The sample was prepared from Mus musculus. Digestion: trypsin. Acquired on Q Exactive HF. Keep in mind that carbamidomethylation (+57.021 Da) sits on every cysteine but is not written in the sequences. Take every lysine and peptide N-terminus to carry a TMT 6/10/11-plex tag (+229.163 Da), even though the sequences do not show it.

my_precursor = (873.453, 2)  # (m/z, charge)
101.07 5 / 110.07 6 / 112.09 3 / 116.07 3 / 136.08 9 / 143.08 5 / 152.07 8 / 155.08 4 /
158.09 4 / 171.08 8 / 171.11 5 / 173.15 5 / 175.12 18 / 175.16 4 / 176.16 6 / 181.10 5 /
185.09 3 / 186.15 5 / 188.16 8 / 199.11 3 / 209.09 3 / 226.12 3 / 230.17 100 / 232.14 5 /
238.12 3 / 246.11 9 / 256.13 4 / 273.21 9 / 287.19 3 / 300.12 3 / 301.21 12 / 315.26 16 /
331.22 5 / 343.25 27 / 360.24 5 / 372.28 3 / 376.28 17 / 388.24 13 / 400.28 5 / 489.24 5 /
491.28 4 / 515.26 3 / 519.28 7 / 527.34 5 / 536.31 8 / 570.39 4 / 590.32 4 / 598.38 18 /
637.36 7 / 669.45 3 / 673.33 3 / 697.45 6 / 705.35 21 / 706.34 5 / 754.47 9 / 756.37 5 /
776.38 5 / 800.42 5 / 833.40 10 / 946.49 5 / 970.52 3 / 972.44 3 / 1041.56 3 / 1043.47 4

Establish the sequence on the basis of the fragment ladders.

A precursor at m/z 873.453 with charge 2+ means a neutral mass of 1744.891 Da.

From a start of water plus a proton (19.018), the y ions read from the C-terminal end:
y1 376.28: +357.26 = K(+229.16)
y2 536.31: +160.03 = C(+57.02)
y3 637.36: +101.05 = T
y4 800.42: +163.06 = Y
y6 970.52: +170.10 = possibly A + V, or G + L/I
y7 1041.56: +71.04 = A
From the final y ion to the full peptide (MH+): 704.34 = residues not identified by this step

b ions: N-terminus first, starting mass one proton (1.007):
b1 301.21: +300.20 = A with the terminal +229.16
b2 388.24: +87.03 = S
b3 519.28: +131.04 = M
b4 590.32: +71.04 = A
b5 705.35: +115.03 = D
b6 776.38: +71.03 = A
b7 833.40: +57.02 = G
b8 946.49: +113.09 = L/I

The peptide ASMADAGLYTCK is the match, with a theoretical mass of 1744.889 Da. The ladders do not distinguish L from I.

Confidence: 0.99
What each peak is: y_1 = 376.28; y_2 = 536.31; y_3 = 637.36; y_4 = 800.42; y_6 = 970.52; y_7 = 1041.56; b_1 = 301.21; b_2 = 388.24; b_3 = 519.28; b_4 = 590.32; b_5 = 705.35; b_6 = 776.38; b_7 = 833.40; b_8 = 946.49; a_1 = 273.21; a_2 = 360.24; a_3 = 491.28; immonium Y = 136.08; cleaved tag = 230.17